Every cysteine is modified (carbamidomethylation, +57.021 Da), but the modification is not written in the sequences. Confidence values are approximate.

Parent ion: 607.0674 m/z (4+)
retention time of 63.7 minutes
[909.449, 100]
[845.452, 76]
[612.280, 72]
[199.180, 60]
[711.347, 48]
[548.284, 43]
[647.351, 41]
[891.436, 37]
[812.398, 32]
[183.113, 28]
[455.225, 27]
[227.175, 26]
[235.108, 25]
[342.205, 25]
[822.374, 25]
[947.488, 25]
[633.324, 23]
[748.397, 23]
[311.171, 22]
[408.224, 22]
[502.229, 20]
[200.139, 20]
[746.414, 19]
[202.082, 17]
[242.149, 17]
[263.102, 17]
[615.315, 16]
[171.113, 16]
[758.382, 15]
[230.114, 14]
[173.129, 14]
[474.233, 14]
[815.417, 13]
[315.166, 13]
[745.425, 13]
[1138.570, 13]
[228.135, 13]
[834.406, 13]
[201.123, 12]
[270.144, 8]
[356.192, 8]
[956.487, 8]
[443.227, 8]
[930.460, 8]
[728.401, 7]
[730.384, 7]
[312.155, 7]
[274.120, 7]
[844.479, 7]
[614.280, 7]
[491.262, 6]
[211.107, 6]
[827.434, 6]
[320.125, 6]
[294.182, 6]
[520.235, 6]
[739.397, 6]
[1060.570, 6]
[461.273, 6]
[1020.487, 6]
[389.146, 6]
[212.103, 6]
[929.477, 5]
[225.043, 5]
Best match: LLDFGSLSNLQVTQPTVGM(ox)NFK (confidence 0.99)
Mods: oxidation on M19
Chemical formula: C108H173N27O34S
Calculated mass: 2424.2359 Da
Precursor error: +1.9 ppm
Backbone bonds with an ion: 13 of 21
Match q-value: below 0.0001
Protein: Small ribosomal subunit protein eS17 (RPS17, P08708)
Species: Homo sapiens
Observed mass: 2424.240 Da
Peak identities: int SL-CO (173.129) | int SL-H2O (183.113) | a2 (199.180) | int NL-CO (200.139) | int SL (201.123) | int SN (202.082) | int TQ-H2O (212.103) | b2 (227.175) | int NL (228.135) | int TQ (230.114) | int DF-CO (235.108) | int LQ (242.149) | int DF (263.102) | y2 (294.182) | int LSN (315.166) | int DFG (320.125) | b3 (342.205) | int NLQ (356.192) | y3 (408.224) | int SNLQ (443.227) | y8 2+ (455.225) | y4-CH4SO (491.262) | int PTVGM(ox) (502.229) | y5-CH4SO (548.284) | y5 (612.280) | b6-H2O (615.315) | b6 (633.324) | y6-CH4SO (647.351) | y6 (711.347) | b7-H2O (728.401) | b7 (746.414) | y7-CH4SO (748.397) | y7 (812.398) | y8-CH4SO (845.452) | y8-H2O (891.436) | y8 (909.449) | b9-H2O (929.477) | b9-NH3 (930.460) | b9 (947.488) | y9-NH3 (1020.487) | b10 (1060.570) | y10 (1138.570)

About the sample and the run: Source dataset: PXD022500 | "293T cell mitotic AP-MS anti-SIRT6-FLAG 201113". Sample from Homo sapiens. Conditions of this sample: strain: HEK293T; material: cells; treatment: paclitaxel (mitotic arrest); time: mitosis; medium: DMEM with 10% fetal bovine serum; extract: anti-FLAG immunoprecipitation, in-gel digest. The digest was prepared with trypsin. Spectra from Q Exactive HF, fragmentation method HCD.